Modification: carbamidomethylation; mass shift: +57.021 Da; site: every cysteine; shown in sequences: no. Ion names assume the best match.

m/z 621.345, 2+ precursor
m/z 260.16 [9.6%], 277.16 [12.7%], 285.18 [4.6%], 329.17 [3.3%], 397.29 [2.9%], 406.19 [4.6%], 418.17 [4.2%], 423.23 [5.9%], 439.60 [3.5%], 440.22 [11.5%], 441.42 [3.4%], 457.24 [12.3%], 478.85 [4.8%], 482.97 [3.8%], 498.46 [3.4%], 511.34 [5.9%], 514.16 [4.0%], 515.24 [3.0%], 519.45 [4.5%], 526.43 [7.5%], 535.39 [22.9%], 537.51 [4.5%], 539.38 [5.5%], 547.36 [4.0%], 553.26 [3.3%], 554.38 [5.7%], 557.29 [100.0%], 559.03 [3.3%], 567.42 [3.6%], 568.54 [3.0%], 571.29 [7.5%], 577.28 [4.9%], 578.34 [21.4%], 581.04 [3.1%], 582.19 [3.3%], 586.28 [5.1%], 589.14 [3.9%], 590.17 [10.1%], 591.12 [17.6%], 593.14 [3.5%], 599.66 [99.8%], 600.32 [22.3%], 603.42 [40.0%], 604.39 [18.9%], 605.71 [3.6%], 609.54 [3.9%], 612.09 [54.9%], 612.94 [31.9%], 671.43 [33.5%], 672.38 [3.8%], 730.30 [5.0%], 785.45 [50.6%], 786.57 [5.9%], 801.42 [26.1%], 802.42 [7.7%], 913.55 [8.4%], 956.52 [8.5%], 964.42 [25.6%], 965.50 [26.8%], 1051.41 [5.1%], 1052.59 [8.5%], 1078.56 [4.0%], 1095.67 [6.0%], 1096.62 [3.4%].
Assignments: b(4)-NH3 (440.22); b(4) (457.24); y(8)^2 (478.85); y(9)^2 (535.39); b(5)-H2O (553.26); b(5)-NH3 (554.38); y(5)-NH3 (557.29); b(5) (571.29); parent-H2O^2 (612.09); y(6) (671.43); y(6)+i (672.38); y(7) (785.45); y(7)+i (786.57); y(8) (956.52); y(9)-NH3 (1052.59); b(10)-NH3 (1078.56); b(10) (1095.67); b(10)+i (1096.62)
ID: TAIK(+43.01)NPQEAVK (more likely than not, 80%); another sequence or form (less likely, 20%)

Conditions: The sample was prepared from Bacillus subtilis subsp. subtilis str. 168. The digestion used trypsin. The method of fragmentation was CID. Fragments were measured at unit resolution, so match them within 0.5 m/z.